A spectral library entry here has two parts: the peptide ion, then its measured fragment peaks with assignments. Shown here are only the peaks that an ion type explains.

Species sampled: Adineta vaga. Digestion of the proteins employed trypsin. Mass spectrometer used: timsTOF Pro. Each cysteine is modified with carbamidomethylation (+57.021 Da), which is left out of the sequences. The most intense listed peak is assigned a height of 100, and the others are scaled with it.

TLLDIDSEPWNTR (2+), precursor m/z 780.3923
-----
215.1402|6 b2
229.1188|2 int. LD
276.1665|2 y2
328.2236|6 b3
342.2031|5 int. LLD
390.2101|4 y3
398.1837|1 int. PWN
425.2405|6 b4-18
443.2510|39 b4
455.2903|1 int. LLDI
457.2308|6 int. LDID
527.2295|2 int. EPWN
528.3393|7 a5
538.3243|5 b5-18
550.2642|2 y9-18(2+)
556.3353|11 b5
576.2878|5 y4
643.3689|1 a6
653.3502|2 b6-18
664.3141|2 y11-18(2+)
671.3597|8 b6
673.3424|100 y5
740.3809|3 b7-18
758.3943|4 b7
802.3852|22 y6
859.4390|2 a8
869.4190|5 b8-18
887.4348|6 b8
889.4175|47 y7
1004.4434|84 y8
1099.5153|3 y9-18
1117.5275|39 y9
1214.5348|5 y10-18
1232.5542|43 y10
1327.6265|5 y11-18
1345.6407|22 y11
-----
Conf.: almost certain